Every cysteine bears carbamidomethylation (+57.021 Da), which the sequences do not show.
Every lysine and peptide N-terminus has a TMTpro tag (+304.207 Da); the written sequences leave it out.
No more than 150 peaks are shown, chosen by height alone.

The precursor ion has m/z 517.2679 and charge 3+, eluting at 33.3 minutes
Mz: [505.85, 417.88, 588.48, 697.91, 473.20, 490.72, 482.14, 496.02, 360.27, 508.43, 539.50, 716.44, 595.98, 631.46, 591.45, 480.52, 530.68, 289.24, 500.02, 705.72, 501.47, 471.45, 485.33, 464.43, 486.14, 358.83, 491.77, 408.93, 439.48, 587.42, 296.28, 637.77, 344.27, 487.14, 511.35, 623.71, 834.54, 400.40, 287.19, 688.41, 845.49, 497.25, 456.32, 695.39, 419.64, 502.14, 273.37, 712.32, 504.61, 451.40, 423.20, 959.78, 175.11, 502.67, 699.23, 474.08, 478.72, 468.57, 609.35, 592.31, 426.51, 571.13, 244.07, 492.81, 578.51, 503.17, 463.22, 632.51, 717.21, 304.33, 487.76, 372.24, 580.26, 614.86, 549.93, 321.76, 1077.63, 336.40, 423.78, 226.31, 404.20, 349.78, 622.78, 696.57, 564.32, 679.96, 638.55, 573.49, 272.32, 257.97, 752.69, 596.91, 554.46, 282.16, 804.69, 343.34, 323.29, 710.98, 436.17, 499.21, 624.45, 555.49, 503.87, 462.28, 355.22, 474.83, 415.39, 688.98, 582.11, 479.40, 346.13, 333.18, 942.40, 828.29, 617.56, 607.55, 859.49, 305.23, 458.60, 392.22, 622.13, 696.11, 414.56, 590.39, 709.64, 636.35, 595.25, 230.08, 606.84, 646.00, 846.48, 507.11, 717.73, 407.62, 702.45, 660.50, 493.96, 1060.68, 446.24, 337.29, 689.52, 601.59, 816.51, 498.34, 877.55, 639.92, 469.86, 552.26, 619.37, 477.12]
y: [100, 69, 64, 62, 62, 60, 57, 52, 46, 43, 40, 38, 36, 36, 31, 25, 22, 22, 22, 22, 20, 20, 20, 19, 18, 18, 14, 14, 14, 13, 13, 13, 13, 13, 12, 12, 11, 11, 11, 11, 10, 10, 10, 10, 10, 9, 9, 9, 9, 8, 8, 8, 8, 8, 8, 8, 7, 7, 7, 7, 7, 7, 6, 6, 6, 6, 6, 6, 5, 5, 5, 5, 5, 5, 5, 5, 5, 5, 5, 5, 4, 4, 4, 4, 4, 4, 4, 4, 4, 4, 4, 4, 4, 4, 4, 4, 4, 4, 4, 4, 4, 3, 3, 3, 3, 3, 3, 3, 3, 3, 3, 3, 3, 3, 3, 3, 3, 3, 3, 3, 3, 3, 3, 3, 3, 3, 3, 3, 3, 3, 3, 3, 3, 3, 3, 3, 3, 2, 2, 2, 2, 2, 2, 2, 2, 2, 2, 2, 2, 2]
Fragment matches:
175.11,y1
289.24,y2
358.83,y6^2+
360.27,y3
408.93,b5-H2O^2+
417.88,b5^2+
423.20,y7^2+
456.32,y4-NH3
471.45,y8-H2O^2+
473.20,y4
474.08,y4 13C
480.52,y8^2+
482.14,b6^2+
511.35,p-H2O^3+
530.68,y9^2+ or b7-H2O^2+
539.50,b7^2+
588.48,y5
591.45,b3
592.31,b3 13C
595.98,b8^2+
631.46,b9^2+
688.41,b10^2+ or b4-NH3
716.44,y6
834.54,b5
845.49,y7
846.48,y7 13C
1077.63,b7
Peptide: NATNEQDLANR (99%)
Molecular formula: C56[13C]7H105N19[15N]2O24 | Error: +0.1 ppm | Explained intensity: 41% | Protein match: Catenin alpha-2 (Ctnna2, Q61301) | Residues: 165-175 | Taxon: Mus musculus | Observed mass: 1548.782 Da

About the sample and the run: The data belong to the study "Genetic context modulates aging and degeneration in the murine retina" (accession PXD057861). Species sampled: Mus musculus. Proteomics part of a multi-omics study of retinal aging across nine genetically diverse mouse strains (C57BL/6J, 129S1/SvImJ, NZO/HlLtJ, WSB/EiJ, CAST/EiJ, PWK/PhJ, NOD/ShiLtJ, A/J, BALB/cJ) at 4, 12 and 18+ months in both sexes. Retinal samples were randomized into TMTpro 16-plex multiplexes with a pooled carrier channel, so each run mixes strains and ages. Recorded for this sample: material: retina; mixed conditions: nine mouse strains at 4, 12 and 18 months, both sexes, plus pooled carrier channel. The peptides come from proteins digested with trypsin. Spectra were recorded on Orbitrap Eclipse using CID fragmentation. The fragment scans are low resolution (about ±0.5 m/z).